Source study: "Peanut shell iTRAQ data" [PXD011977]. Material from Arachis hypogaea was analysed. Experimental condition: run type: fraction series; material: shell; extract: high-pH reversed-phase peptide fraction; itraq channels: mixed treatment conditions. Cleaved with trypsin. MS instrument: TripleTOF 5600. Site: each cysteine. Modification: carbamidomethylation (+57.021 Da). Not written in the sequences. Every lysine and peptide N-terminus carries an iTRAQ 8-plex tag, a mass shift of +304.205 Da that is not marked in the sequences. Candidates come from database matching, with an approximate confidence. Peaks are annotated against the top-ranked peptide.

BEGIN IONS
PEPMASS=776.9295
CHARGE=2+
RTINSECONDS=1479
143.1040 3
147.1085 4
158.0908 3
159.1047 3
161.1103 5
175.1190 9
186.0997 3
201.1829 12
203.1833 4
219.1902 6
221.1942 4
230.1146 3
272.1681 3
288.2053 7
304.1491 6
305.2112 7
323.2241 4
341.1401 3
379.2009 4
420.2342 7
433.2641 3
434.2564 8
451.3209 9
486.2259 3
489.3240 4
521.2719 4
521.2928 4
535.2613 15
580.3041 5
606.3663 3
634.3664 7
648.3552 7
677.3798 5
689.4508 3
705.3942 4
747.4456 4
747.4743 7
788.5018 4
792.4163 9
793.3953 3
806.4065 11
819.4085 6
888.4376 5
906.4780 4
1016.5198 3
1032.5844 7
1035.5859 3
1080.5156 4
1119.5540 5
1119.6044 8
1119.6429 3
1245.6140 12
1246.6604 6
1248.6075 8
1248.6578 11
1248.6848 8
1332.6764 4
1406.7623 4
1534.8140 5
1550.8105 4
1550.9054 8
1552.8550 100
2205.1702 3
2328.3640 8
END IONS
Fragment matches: 158.0908 = y1-NH3, 175.1190 = y1, 288.2053 = y2, 305.2112 = whole tag, 434.2564 = b1, 521.2928 = b2, 580.3041 = y4, 606.3663 = a3, 634.3664 = b3, 747.4456 = b4, 806.4065 = y6, 1032.5844 = y8, 1119.6044 = y9, 1552.8550 = precursor
Likeliest peptide: ESIIPEYELR (confidence 99%)
Modified residues: only the fixed ones
Chemical formula: C63[13C]7H113N16[15N]O22
Explained intensity: 40%
Backbone bonds with an ion: 7 of 9
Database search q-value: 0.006
From protein: 2-carboxy-D-arabinitol-1-phosphatase (Ahy_B03g068624, A0A445AAC4)
Location: 132-141
Protein's organism: Arachis hypogaea
Residues whose order the peaks leave open: P5-E6, Y7-E8